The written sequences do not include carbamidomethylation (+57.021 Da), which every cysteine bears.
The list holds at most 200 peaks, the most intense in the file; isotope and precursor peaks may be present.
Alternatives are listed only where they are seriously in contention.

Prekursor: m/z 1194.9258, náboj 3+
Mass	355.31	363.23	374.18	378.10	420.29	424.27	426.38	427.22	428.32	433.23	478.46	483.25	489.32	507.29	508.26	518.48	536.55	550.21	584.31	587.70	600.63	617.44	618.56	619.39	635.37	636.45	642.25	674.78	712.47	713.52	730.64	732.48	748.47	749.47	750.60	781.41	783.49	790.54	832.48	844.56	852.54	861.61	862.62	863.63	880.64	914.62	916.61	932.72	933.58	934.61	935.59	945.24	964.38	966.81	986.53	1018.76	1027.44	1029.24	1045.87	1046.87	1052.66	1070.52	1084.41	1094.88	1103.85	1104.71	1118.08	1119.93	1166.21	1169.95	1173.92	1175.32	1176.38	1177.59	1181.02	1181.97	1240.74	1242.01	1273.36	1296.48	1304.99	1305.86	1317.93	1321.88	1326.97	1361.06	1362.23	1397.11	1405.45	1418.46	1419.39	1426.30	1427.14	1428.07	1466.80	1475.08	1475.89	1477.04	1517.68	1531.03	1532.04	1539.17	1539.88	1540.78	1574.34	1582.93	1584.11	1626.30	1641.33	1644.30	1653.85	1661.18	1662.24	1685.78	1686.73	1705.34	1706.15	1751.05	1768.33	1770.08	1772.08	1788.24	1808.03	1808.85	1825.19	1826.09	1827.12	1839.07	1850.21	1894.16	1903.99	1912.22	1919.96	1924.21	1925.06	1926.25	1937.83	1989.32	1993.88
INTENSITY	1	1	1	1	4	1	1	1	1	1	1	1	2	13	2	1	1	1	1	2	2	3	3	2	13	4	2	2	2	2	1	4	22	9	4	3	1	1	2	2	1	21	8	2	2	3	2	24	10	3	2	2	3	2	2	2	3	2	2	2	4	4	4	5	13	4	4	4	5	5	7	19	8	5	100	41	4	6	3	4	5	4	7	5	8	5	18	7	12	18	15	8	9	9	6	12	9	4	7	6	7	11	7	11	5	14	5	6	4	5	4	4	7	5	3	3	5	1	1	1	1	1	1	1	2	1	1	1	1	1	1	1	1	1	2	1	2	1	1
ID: ITSGPFEPDLYKSEMEVQDAELK(+43.01)ALLQSSASR
Confidence in the match: highly likely
Modified residues: carbamylation on K23
Molecular formula: C155H248N40O55S
Mass error: -0.1 ppm
Matched intensity: 32%
Bonds covered: 10 of 31
Observed mass: 3581.756 Da
Order not shown by the fragments: I1-S3, G4-E7, P8-Q18, D19-L22, S29-R32
Peak identities:
420.29 → y4
507.29 → y5
635.37 → y6
748.47 → y7
861.61 → y8
932.72 → y9
1103.85 → y10
1532.04 → y14
1426.30 → y25(2+)
1641.33 → y29(2+)
732.48 → b7
1240.74 → b22(2+)
1418.46 → b25(2+)
1475.08 → b26(2+)
1539.17 → b27(2+)
489.32 → y5-18
617.44 → y6-18
844.56 → y8-17
914.62 → y9-18
1175.32 → b21-18(2+)
508.26 → y5+i
636.45 → y6+i
749.47 → y7+i
862.62 → y8+i
933.58 → y9+i
1104.71 → y10+i

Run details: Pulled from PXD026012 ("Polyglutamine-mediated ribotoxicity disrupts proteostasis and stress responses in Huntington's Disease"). Species listed for the study: Homo sapiens and Mus musculus. Sample conditions: method: CID, ion trap MS/MS peak list (MaxQuant). The peptides result from digestion with trypsin. Fragment m/z values are accurate only to about 0.5.